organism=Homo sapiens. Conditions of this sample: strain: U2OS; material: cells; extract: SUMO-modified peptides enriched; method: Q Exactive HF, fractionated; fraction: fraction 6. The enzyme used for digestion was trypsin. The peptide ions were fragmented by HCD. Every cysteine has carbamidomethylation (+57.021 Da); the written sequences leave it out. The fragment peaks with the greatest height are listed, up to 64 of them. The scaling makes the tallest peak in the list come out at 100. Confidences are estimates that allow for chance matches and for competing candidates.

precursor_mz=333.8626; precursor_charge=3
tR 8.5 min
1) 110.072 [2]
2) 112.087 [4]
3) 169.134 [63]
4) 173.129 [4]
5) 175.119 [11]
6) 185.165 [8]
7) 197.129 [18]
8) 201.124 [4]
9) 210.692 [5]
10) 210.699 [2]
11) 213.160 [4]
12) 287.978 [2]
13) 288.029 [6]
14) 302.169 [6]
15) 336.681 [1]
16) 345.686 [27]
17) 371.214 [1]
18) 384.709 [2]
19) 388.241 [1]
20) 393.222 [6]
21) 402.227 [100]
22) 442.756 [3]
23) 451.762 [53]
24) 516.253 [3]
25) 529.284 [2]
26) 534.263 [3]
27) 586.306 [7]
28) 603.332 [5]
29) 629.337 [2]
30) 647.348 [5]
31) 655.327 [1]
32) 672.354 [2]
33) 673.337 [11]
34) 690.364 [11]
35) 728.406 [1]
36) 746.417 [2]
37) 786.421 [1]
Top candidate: PVLSGGTGRR
ID confidence: 0.99
Modified residues: none
Molecular formula: C41H74N16O13
Precursor error: +3.8 ppm
Backbone bonds with an ion: 6 of 9
From protein: MYND-type zinc finger-containing chromatin reader ZMYND8 (ZMYND8, Q9ULU4)
Location: 414-423
Organism: Homo sapiens
Observed mass: 998.566 Da
Residues whose order the peaks leave open: G5-T7, G8-R9
Annotation: 175.12 (y1 +R), 388.24 (y3 +GR), 603.33 (y6 +GGT), 302.17 (y6^2+), 690.36 (y7 +S), 345.69 (y7^2+), 402.23 (y8^2+ +L), 451.76 (y9^2+ +V), 197.13 (b2 +PV), 371.21 (y3-17), 529.28 (y5-17), 586.31 (y6-17), 672.35 (y7-18), 673.34 (y7-17), 336.68 (y7-18^2+), 786.42 (y8-17), 393.22 (y8-18^2+), 442.76 (y9-18^2+), 169.13 (a2), 173.13 (int. LS-28), 185.17 (int. VL-28), 201.12 (int. LS), 213.16 (int. VL), 112.09 (imm. R-17)